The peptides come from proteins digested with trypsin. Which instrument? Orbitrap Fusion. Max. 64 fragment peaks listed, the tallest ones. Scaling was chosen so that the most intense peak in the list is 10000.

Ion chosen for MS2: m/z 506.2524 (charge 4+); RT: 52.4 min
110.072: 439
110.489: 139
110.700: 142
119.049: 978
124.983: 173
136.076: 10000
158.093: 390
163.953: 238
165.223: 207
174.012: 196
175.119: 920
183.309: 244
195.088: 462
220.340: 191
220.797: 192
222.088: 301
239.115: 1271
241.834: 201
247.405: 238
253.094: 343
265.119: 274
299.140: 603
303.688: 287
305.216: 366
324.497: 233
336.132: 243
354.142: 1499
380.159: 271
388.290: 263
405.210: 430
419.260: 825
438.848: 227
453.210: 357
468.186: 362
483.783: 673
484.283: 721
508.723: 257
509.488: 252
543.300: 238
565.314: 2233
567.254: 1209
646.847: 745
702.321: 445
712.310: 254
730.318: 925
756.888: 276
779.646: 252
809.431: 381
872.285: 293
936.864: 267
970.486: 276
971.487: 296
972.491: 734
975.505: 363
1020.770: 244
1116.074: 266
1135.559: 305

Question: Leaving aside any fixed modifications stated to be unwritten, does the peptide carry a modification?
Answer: Yes. Reportable: a TMTpro tag on K11.

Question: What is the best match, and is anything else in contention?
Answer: THDVGGYYYEK(tmtpro)TER - almost certain

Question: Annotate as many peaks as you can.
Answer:
* 175.119 = y1
* 405.210 = y3
* 419.260 = y4++
* 483.783 = y5++
* 565.314 = y6++
* 646.847 = y7++
* 756.888 = y9++
* 239.115 = b2
* 354.142 = b3
* 453.210 = b4
* 567.254 = b6
* 730.318 = b7
* 158.093 = y1-NH3
* 336.132 = b3-H2O
* 712.310 = b7-H2O
* 702.321 = a7
* 253.094 = int HD
* 110.072 = Imm-H
* 136.076 = Imm-Y
* 305.216 = whole tag
* 484.283 = y5++ iso1

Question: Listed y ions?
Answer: y1, y3, y4, y5, y6, y7 and y9.

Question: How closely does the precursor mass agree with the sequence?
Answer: The deviation from the calculated m/z of 506.2527 is -0.5 ppm.

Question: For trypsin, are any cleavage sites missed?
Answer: It contains 1, located after K11.